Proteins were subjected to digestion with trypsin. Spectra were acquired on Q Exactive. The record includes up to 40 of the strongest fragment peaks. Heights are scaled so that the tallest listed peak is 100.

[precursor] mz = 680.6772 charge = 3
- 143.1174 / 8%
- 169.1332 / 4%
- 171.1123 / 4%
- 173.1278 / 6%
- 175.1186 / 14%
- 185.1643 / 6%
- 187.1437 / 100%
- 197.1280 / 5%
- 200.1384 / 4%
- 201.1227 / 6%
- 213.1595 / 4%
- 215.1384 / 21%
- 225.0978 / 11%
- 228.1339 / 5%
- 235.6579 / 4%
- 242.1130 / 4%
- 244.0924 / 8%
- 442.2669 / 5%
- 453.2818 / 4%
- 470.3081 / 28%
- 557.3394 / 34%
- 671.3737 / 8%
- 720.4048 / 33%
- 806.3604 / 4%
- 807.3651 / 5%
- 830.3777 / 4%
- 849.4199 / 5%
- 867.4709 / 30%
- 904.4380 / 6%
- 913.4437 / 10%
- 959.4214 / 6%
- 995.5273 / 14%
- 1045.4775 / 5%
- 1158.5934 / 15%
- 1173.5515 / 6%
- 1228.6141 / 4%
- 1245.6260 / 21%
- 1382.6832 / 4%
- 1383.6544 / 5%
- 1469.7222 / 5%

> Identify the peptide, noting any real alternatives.
TLENISHSYQFYSPVVR
Estimated probability: 99%
Close rivals: n/a

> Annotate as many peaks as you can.
internal IS-CO 173.1278; y1 175.1186; a2 187.1437; b2-H2O 197.1280; internal NI-CO 200.1384; internal IS 201.1227; b2 215.1384; internal SH 225.0978; internal NI 228.1339; y4++ 235.6579; internal EN 244.0924; y4-NH3 453.2818; y4 470.3081; y5 557.3394; y6 720.4048; y7 867.4709; y15-H2O++ 904.4380; y15++ 913.4437; y8 995.5273; y9 1158.5934; b10 1173.5515; y10 1245.6260; y11 1382.6832; y12 1469.7222

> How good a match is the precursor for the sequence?
The m/z calculates to 680.6777, so the error is -0.7 ppm.